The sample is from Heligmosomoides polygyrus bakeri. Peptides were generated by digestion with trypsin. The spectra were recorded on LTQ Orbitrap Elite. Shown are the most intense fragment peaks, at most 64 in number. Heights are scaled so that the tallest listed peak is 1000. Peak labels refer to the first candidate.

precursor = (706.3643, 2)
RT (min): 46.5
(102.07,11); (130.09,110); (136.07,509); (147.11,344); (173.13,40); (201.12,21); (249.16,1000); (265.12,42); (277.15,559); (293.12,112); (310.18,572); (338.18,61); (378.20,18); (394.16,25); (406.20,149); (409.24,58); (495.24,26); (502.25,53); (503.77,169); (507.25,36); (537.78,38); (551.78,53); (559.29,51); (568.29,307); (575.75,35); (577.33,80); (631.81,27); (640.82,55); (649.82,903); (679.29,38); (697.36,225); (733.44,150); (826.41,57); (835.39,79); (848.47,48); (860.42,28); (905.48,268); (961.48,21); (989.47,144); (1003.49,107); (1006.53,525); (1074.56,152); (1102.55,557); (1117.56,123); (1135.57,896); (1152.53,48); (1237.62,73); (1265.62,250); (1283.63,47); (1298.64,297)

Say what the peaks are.
y1-NH3 130.09, imm(Y) 136.07, y1 147.11, a2 249.16, b2 277.15, y2 310.18, a3 378.20, int YET 394.16, b3 406.20, b9++ 502.25, y9++ 503.77, b4 507.25, b10++ 551.78, y10-H2O++ 559.29, y10++ 568.29, y5 577.33, y11-H2O++ 640.82, y11++ 649.82, b6 679.29, parent-H2O++ 697.36, y6 733.44, b7 835.39, y7 848.47, y8 905.48, b9 1003.49, y9 1006.53, a10 1074.56, b10 1102.55, y10-H2O 1117.56, y10 1135.57, a11 1237.62, b11 1265.62, y11 1298.64

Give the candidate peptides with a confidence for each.
1) IYETGDRPAVYK	secure

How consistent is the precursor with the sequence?
The calculated value is m/z 706.3644, and the resulting error is -0.2 ppm.

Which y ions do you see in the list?
y1, y2, y5, y6, y7, y8, y9, y10 and y11.

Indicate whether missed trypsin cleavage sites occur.
Missed cleavages: none.